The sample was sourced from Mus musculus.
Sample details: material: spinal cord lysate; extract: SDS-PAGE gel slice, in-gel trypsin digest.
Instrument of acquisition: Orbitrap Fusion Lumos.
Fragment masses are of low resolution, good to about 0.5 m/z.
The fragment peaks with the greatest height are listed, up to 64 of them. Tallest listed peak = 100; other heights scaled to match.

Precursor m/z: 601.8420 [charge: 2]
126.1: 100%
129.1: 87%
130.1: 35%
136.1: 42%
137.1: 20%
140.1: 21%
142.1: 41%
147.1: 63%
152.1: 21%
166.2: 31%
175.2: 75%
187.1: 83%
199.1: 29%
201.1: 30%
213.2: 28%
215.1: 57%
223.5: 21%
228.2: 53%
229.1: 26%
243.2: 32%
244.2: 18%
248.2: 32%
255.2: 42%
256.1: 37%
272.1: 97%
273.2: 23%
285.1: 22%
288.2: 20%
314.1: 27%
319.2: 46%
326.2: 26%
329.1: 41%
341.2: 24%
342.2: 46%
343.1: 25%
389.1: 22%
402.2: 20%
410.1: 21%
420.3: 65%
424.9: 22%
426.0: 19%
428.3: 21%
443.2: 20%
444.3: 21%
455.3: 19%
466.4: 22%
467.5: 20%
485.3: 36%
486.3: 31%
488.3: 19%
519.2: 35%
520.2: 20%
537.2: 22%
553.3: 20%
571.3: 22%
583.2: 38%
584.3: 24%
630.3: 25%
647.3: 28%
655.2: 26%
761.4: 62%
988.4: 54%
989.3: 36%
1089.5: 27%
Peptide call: ITGK[+42.0106]NQVTATK
Estimated confidence: 99%
PTMs: acetylation on K4; Molecular formula: C51H91N15O18; Intensity explained: 36%; Cleavages seen: 10 of 10; From protein: Dihydrolipoyl dehydrogenase, mitochondrial (Dld, O08749); Position in protein: 156-166; Species: Mus musculus
Peak annotations: 129.1: y1-H2O+ | 147.1: y1+ | 187.1: a2+ | 215.1: b2+ | 248.2: y2+ | 272.1: b3+ | 319.2: y3+ | 402.2: y4-H2O+ | 420.3: y4+ | 466.4: y8++ | 519.2: y5+ | 647.3: y6+ | 761.4: y7+ | 988.4: y9+ | 989.3: y9+ M+1 | 1089.5: y10+